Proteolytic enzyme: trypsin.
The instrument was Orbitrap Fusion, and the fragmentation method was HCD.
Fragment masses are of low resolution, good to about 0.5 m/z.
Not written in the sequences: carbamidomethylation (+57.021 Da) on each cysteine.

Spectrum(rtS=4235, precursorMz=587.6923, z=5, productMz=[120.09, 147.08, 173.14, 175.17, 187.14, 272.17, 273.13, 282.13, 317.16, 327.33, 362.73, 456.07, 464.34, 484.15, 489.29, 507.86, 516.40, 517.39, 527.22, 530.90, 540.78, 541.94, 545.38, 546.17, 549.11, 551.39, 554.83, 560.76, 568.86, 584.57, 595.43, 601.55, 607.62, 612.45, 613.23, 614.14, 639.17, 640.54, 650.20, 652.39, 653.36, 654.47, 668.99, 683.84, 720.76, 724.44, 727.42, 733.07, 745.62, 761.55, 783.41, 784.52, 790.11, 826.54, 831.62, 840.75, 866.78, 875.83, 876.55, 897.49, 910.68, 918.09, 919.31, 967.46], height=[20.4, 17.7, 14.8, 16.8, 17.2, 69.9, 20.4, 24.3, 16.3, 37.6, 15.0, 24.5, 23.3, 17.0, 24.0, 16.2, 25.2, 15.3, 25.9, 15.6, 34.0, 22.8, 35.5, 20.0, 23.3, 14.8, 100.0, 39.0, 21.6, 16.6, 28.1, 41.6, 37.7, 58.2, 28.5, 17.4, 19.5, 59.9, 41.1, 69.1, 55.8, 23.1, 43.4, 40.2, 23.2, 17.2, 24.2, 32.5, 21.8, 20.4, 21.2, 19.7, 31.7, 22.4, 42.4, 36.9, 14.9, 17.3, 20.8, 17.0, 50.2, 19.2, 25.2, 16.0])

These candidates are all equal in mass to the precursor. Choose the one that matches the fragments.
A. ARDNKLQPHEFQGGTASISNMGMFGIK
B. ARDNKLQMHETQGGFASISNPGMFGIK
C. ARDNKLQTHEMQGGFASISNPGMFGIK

A fits best. Looking at matched b and y ions, we get 24 for A, 10 for B and 9 for C.

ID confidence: 99%
Fragment matches: 120.09 = F immonium, 147.08 = y1, 317.16 = y3, 464.34 = y4, 527.22 = b14³⁺, 530.90 = b9²⁺, 560.76 = b15³⁺, 595.43 = y5, 652.39 = y6, 668.99 = b11²⁺, 733.07 = b12²⁺, 761.55 = b13²⁺, 783.41 = y7, 790.11 = b14²⁺, 826.54 = b7, 831.62 = b15-H2O²⁺, 840.75 = b15²⁺, 875.83 = b16²⁺, 897.49 = y8, 910.68 = b17-H2O²⁺, 919.31 = b17²⁺